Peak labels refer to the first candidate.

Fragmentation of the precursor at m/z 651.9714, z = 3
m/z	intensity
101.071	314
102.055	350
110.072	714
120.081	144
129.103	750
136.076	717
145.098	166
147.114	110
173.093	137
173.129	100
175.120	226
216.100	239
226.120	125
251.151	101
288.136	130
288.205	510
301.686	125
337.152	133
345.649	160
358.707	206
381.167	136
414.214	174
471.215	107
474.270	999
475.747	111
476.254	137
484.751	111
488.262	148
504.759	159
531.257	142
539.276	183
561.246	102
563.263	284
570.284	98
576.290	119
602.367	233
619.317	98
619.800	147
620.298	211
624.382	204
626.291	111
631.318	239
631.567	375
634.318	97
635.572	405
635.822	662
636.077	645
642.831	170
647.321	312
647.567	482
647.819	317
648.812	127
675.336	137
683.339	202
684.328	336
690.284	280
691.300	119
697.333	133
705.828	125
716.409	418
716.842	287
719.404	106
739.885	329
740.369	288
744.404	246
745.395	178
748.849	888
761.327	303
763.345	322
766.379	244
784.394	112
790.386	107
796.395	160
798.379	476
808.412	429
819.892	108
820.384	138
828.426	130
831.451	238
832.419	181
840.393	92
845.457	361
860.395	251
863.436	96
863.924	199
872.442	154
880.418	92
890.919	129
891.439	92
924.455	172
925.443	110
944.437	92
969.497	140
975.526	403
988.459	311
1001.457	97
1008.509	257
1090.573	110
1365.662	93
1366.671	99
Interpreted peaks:
147.11 → y1
719.40 → y8
648.81 → y13^2
705.83 → y14^2
763.35 → y15^2
819.89 → y16^2
129.10 → y1-18
102.06 → a1
288.14 → a2
120.08 → immonium F
Suggested sequence: EWLDNFDEGEGSKAASAK
Assignment confidence: 90%
Calculated monoisotopic mass: 1952.8752 Da
Error: +8.8 ppm
Intensity explained: 10%
Cleavages seen: 6 of 17
Taxon: Acididesulfobacillus acetoxydans
Neutral mass: 1952.892 Da
Residues whose order the peaks leave open: E1-W2, F6-E10, G11-A17
Another precursor seems to contribute: RAGEM[+15.9949]EAVQHLEEVYENKGEIR/4 at m/z 651.57, with y1 175.12, y2 288.21, b4 414.21, y4 474.27, b5 561.25, y5 602.37, y6 716.41, b7 761.33, y7 845.46, b8 860.40, b9 988.46

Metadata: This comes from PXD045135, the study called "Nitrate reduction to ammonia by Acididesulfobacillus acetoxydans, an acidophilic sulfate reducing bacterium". Sample from Acididesulfobacillus acetoxydans. Digestion of the proteins employed trypsin. The instrument in this experiment was Orbitrap Exploris 480; ions were fragmented by HCD.